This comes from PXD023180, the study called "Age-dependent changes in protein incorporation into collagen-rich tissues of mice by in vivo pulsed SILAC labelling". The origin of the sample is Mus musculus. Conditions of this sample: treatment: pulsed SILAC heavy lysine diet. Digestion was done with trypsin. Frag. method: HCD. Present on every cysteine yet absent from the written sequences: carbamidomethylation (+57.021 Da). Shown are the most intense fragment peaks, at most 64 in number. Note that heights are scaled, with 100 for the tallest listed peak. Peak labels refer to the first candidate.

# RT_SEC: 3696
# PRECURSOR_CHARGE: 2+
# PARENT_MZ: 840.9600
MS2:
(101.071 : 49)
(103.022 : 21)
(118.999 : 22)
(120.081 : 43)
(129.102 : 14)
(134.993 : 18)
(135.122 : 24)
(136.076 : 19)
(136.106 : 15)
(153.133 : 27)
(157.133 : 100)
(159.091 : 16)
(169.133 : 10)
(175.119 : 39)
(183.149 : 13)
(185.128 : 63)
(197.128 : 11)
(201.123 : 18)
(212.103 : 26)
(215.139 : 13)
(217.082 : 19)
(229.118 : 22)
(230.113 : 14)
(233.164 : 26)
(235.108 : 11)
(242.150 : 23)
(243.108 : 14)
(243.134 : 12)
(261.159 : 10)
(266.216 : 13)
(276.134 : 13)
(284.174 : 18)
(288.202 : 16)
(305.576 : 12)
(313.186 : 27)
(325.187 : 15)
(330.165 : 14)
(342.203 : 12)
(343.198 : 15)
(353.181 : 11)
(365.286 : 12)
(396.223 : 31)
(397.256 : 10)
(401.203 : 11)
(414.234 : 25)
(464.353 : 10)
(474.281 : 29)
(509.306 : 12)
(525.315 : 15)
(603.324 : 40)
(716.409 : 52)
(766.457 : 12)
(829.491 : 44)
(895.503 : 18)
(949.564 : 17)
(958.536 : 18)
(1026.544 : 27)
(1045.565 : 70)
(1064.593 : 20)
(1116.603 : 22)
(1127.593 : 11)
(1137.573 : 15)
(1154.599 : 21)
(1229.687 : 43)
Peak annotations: 157.13 a2, 185.13 b2, 101.07 imm. Q, 396.22 b4-H2O, 153.13 y1, 313.19 b3, 1026.54 y8, 414.23 b4, 135.12 y1-H2O, 1154.60 y9, 895.50 y7, 284.17 y2, 325.19 IQT-H2O internal, 343.20 IQT internal, 1137.57 y9-NH3, 136.11 y1-NH3, 525.32 y4, 509.31 b5-H2O, 766.46 y6, 397.26 y3
ID: AIQTLQMELQQIMK(+6) [very strong, 99%]
PTMs: a heavy SILAC label on K14 | Calculated mass: 1679.9046 Da | Precursor mass error: +0.5 ppm | Matched intensity: 37% | Bond coverage: 11 of 13 | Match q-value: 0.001 | Species: Mus musculus | Precursor neutral mass: 1679.905 Da